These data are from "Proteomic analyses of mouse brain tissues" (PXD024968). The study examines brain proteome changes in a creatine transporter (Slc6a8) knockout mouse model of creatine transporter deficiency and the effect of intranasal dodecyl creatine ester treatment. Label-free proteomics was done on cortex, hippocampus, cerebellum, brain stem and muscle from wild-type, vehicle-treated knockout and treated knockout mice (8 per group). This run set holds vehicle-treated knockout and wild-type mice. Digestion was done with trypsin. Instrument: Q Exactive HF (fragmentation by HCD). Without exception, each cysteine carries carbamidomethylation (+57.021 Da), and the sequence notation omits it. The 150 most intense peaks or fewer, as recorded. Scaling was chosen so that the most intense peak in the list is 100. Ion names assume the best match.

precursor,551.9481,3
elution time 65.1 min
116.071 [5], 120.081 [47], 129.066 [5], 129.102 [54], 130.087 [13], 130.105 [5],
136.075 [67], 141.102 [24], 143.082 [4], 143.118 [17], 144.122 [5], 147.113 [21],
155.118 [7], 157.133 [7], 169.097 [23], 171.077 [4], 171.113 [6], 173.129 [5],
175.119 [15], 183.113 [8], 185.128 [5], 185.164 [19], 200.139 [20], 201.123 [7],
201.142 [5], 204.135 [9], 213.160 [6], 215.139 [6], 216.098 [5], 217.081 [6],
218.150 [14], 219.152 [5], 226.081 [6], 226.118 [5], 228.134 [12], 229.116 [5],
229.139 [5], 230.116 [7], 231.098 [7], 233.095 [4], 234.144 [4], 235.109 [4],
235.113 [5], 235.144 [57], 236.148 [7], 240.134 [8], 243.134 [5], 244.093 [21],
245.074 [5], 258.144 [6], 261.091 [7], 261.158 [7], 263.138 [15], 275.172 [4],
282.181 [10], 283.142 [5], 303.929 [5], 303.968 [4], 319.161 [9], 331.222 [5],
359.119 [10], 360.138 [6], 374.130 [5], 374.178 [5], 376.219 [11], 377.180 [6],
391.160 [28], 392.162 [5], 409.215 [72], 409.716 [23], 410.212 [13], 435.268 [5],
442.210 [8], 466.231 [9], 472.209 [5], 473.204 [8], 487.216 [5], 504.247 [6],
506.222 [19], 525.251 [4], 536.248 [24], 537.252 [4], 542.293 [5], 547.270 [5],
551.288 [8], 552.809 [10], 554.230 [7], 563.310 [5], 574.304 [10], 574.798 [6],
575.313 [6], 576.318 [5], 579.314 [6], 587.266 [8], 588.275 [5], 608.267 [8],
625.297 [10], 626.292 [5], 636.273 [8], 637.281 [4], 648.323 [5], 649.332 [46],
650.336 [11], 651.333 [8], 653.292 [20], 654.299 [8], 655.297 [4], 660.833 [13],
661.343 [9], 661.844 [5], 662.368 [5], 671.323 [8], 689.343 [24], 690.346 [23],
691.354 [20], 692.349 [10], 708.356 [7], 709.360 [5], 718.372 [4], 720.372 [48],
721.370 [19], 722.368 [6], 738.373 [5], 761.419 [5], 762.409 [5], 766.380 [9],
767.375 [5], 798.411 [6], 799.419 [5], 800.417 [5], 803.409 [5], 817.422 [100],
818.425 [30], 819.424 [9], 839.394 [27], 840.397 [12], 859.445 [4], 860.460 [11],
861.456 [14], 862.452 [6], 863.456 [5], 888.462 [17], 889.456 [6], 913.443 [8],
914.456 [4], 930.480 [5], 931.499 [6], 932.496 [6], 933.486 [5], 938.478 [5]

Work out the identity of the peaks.
imm F (120.081) | y1-H2O (129.102) | y1-NH3 (130.087) | y1-H2O 13C (130.105) | imm Y (136.075) | internal AP-CO (141.102) | y1 (147.113) | internal LA-CO (157.133) | internal AP (169.097) | internal LA (185.128) | internal NE-CO (216.098) | internal NE-H2O (226.081) | a2 (235.144) | a2 13C (236.148) | internal APA (240.134) | internal NE (244.093) | y2-NH3 (258.144) | internal FL (261.158) | b2 (263.138) | y2 (275.172) | internal LAP (282.181) | y3 (376.219) | b3 (377.180) | internal NEF (391.160) | internal NEF 13C (392.162) | y7(2+) (409.215) | y7(2+) 13C (409.716) | internal PALC (442.210) | internal NEFL (504.247) | b4 (506.222) | y4 (536.248) | y4 13C (537.252) | a5 (625.297) | y5 (649.332) | y5 13C (650.336) | b5 (653.292) | b5 13C (654.299) | b5 13C2 (655.297) | y6 (720.372) | y6 13C (721.370) | y6 13C2 (722.368) | b6 (766.380) | y7 (817.422) | y7 13C (818.425) | y7 13C2 (819.424) | y8 (888.462)

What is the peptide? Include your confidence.
YVNEFLAPALCTQK (99%)

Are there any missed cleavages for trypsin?
No.

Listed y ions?
y1, y2, y3, y4, y5, y6, y7 and y8.

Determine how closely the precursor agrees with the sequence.
Calculation gives m/z 551.9484, hence an error of -0.5 ppm.

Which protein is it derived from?
phosphopyruvate hydratase (Eno1, B0QZL1), residues 68 to 81.